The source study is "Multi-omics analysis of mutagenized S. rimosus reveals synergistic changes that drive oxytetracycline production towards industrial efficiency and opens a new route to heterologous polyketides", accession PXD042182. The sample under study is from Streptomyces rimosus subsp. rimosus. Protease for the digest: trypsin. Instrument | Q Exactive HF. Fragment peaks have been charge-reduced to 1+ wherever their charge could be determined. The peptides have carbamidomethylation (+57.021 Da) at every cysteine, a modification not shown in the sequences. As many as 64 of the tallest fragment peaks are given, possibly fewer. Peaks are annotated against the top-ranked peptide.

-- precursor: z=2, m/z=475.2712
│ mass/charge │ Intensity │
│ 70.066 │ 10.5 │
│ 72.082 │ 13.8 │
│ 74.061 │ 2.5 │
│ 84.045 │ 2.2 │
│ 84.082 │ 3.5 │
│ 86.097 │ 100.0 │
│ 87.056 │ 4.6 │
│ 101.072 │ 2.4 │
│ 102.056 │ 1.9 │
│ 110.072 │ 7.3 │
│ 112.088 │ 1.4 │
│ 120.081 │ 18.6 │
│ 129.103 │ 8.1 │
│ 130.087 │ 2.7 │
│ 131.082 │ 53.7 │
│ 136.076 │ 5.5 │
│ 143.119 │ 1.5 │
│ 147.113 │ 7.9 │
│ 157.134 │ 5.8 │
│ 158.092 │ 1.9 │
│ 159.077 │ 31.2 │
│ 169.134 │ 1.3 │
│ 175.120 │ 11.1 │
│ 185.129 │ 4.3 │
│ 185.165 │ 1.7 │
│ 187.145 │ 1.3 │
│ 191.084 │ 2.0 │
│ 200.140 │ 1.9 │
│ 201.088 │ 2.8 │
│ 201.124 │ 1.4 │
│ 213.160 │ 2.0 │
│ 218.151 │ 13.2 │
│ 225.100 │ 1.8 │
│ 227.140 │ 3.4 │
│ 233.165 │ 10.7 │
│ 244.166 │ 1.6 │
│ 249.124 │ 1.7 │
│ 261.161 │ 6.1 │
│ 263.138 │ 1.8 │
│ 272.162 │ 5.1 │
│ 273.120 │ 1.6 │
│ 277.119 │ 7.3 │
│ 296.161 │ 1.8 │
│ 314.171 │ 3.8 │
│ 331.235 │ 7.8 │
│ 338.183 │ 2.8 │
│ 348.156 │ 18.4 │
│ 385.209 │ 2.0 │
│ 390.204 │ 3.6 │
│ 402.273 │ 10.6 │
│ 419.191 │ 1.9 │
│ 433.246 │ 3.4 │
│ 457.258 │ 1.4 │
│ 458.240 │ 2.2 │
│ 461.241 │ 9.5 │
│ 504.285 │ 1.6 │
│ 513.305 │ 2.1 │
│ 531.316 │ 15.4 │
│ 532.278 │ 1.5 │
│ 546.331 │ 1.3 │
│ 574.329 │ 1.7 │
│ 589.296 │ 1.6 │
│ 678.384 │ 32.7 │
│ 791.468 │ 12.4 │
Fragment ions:
147.113  y1
218.151  y2
331.235  y3
402.273  y4
531.316  y5
678.384  y6
791.468  y7
159.077  b2
272.162  b3
129.103  y1-H2O
130.087  y1-NH3
200.140  y2-H2O
201.124  y2-NH3
513.305  y5-H2O
131.082  a2
244.166  a3
157.134  int AL-CO
185.129  int AL
201.088  int EA
233.165  int LF-CO
249.124  int FE-CO
261.161  int LF
277.119  int FE
296.161  int EAL-H2O
314.171  int EAL
348.156  int FEA
385.209  int EALA
390.204  int LFE
461.241  int ALFE
84.045  E-H2O immonium
84.082  K-NH3 immonium
86.097  L/I immonium
102.056  E immonium
120.081  F immonium
Best match: SALFEALAK
Probability: 99%
Mods: none; Molecular formula: C44H72N10O13; Theoretical neutral mass: 948.5280 Da; Mass error: -0.2 ppm; Explained intensity: 81%; Bond coverage: 7 of 8; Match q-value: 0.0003; Protein's organism: Streptomyces rimosus